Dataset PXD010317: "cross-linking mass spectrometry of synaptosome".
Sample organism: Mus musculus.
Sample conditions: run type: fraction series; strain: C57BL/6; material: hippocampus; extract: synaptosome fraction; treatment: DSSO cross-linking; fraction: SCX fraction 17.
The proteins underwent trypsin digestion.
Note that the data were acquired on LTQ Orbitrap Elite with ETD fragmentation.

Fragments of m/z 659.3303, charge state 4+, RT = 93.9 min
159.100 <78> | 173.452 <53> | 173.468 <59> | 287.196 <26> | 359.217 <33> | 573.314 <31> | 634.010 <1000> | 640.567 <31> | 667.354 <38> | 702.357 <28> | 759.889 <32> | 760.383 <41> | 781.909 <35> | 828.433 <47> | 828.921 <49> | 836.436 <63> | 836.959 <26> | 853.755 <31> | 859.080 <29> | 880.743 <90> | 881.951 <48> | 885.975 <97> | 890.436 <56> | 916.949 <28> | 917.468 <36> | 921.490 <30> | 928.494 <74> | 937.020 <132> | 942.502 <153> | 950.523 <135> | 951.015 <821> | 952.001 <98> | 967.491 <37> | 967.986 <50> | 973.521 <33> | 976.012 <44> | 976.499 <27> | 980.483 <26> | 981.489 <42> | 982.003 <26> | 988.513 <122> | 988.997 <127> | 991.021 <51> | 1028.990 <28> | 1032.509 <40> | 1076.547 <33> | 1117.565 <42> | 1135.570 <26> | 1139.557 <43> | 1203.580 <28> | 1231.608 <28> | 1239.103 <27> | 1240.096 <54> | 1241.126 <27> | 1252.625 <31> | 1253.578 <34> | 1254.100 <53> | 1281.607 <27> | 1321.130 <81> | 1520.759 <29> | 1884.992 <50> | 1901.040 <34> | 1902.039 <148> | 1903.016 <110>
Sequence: LTGFHETSNINDFSAGVANRGASIR
Posterior probability: 90%
Alternative assignments: none
Formula: C112H176N36O38 | Monoisotopic mass: 2633.2946 Da | Precursor mass error: -1.0 ppm | Explained intensity: 9% | Bonds covered: 7 of 24 | From protein: Glutamine synthetase (Glul, P15105)
What each peak is:
159.100 <78> "z1" | 173.452 <53> "none" | 173.468 <59> "none" | 287.196 <26> "none" | 359.217 <33> "z3" | 573.314 <31> "c5" | 634.010 <1000> "none" | 640.567 <31> "none" | 667.354 <38> "none" | 702.357 <28> "c6" | 759.889 <32> "z15(2+)" | 760.383 <41> "none" | 781.909 <35> "none" | 828.433 <47> "none" | 828.921 <49> "none" | 836.436 <63> "none" | 836.959 <26> "none" | 853.755 <31> "none" | 859.080 <29> "none" | 880.743 <90> "none" | 881.951 <48> "none" | 885.975 <97> "none" | 890.436 <56> "c8" | 916.949 <28> "none" | 917.468 <36> "none" | 921.490 <30> "none" | 928.494 <74> "none" | 937.020 <132> "none" | 942.502 <153> "none" | 950.523 <135> "none" | 951.015 <821> "none" | 952.001 <98> "none" | 967.491 <37> "z19(2+)" | 967.986 <50> "z19(2+)+i" | 973.521 <33> "none" | 976.012 <44> "none" | 976.499 <27> "none" | 980.483 <26> "none" | 981.489 <42> "none" | 982.003 <26> "none" | 988.513 <122> "none" | 988.997 <127> "none" | 991.021 <51> "none" | 1028.990 <28> "none" | 1032.509 <40> "none" | 1076.547 <33> "none" | 1117.565 <42> "c10" | 1135.570 <26> "none" | 1139.557 <43> "none" | 1203.580 <28> "none" | 1231.608 <28> "c11" | 1239.103 <27> "c24(2+)" | 1240.096 <54> "none" | 1241.126 <27> "none" | 1252.625 <31> "none" | 1253.578 <34> "none" | 1254.100 <53> "none" | 1281.607 <27> "none" | 1321.130 <81> "none" | 1520.759 <29> "none" | 1884.992 <50> "none" | 1901.040 <34> "none" | 1902.039 <148> "none" | 1903.016 <110> "none"